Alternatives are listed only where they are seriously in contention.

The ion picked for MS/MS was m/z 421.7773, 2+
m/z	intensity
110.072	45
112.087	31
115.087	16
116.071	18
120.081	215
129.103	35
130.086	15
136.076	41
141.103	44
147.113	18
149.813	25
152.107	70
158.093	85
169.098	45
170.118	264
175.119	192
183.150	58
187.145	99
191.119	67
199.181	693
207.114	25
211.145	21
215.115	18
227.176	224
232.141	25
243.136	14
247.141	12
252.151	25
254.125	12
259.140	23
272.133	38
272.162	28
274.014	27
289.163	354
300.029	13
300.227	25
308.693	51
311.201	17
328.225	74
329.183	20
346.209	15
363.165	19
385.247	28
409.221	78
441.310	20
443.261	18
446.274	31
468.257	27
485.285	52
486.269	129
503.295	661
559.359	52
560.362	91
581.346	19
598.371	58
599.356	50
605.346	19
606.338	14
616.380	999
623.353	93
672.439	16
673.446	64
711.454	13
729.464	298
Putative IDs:
  LLIK(+86.04)GGR - very likely
Modifications: hydroxyisobutyrylation on K4
Elemental formula: C38H71N11O10
Calculated monoisotopic mass: 841.5385 Da
Bonds covered: 6 of 6
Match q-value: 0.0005
Species: Mus musculus
Observed mass: 841.540 Da
Residues whose order the peaks leave open: none
Peak assignments:
110.072	45	?
112.087	31	immonium R-NH3
115.087	16	?
116.071	18	?
120.081	215	?
129.103	35	?
130.086	15	?
136.076	41	?
141.103	44	?
147.113	18	?
149.813	25	?
152.107	70	?
158.093	85	y1-NH3
169.098	45	?
170.118	264	?
175.119	192	y1
183.150	58	?
187.145	99	?
191.119	67	?
199.181	693	a2
207.114	25	?
211.145	21	?
215.115	18	y2-NH3
227.176	224	b2
232.141	25	y2
243.136	14	?
247.141	12	?
252.151	25	y4++
254.125	12	?
259.140	23	?
272.133	38	y3-NH3
272.162	28	internal K(+86.04)G
274.014	27	?
289.163	354	y3
300.029	13	?
300.227	25	internal IK(+86.04)-CO
308.693	51	y5++
311.201	17	?
328.225	74	internal IK(+86.04)
329.183	20	internal K(+86.04)GG
346.209	15	?
363.165	19	?
385.247	28	internal IK(+86.04)G
409.221	78	?
441.310	20	internal LIK(+86.04)
443.261	18	?
446.274	31	?
468.257	27	?
485.285	52	y4-H2O
486.269	129	y4-NH3
503.295	661	y4
559.359	52	?
560.362	91	?
581.346	19	?
598.371	58	?
599.356	50	y5-NH3
605.346	19	?
606.338	14	?
616.380	999	y5
623.353	93	?
672.439	16	?
673.446	64	?
711.454	13	?
729.464	298	y6

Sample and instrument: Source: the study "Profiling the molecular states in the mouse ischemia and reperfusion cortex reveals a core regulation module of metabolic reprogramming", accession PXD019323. The sample under study is from Mus musculus. Proteolysis: trypsin. The instrument in this experiment was Q Exactive Plus; ions were fragmented by HCD.